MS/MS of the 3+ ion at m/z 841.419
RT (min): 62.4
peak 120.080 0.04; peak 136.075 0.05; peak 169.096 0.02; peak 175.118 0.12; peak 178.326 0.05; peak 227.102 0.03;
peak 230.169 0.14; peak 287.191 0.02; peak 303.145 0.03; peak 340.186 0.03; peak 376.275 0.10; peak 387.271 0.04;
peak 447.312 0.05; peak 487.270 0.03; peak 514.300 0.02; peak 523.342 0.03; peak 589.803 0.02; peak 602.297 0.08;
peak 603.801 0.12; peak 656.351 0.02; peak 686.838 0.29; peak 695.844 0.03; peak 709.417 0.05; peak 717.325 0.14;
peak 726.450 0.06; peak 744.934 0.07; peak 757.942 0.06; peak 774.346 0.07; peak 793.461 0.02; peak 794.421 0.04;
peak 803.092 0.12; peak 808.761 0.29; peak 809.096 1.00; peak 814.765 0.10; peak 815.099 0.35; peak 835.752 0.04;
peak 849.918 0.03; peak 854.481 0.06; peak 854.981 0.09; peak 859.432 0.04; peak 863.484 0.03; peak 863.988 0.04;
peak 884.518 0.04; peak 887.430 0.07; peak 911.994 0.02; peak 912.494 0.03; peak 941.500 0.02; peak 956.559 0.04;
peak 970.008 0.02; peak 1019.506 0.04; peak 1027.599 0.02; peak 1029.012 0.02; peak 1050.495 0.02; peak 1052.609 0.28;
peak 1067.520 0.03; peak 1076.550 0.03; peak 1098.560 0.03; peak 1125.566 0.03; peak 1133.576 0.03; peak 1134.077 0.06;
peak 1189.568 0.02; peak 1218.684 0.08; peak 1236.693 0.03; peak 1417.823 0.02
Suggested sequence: [+229.1629]-GAEDDGIYRPS[+79.9663]PAGTPLELVR
Confidence in the match: 99%
Mods: a TMT 6/10/11-plex tag on the N-terminus and phosphorylation on S11 | Elemental formula: C104[13C]4H174N28[15N]O38P | Intensity explained: 48% | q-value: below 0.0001 | Protein: Striated muscle-specific serine/threonine-protein kinase (Speg, Q62407) | Position in protein: 2369-2389 | Species: Mus musculus | Measured neutral mass: 2521.235 Da | Order not shown by the fragments: A2-E3, P10-S11, P12-A13, G14-T15, P16-E18, L19-V20
Peak assignments:
136.075: Y immonium
169.096: internal PA
175.118: y1
230.169: cleaved tag
287.191: b1
340.186: internal PLE
387.271: y3
487.270: b3
602.297: b4
603.801: b9^2+
686.838: b11-H3PO4^2+
709.417: y6-NH3
717.325: b5
726.450: y6
774.346: b6
808.761: precursor-H3PO4^3+
835.752: precursor-NH3^3+
849.918: b15-H3PO4^2+
854.481: y16-H3PO4^2+
854.981: y16-H3PO4^2+ iso1
859.432: a7
884.518: y8
887.430: b7
911.994: y17-H3PO4^2+
912.494: y17-H3PO4^2+ iso1
1019.506: b18-H3PO4^2+
1050.495: b8
1052.609: y10
1189.568: b9-NH3
1218.684: y12-H3PO4

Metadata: Species sampled: Mus musculus. Recorded for this sample: strain: C57BL/6J; material: quadriceps muscle; extract: TiO2 phosphopeptide enrichment (acetyl-lysine flow-through); sex: female; mixed groups: young, aged, aged + Corylin, pooled reference. Digestion protease: trypsin. Spectrometer: Orbitrap Fusion Lumos.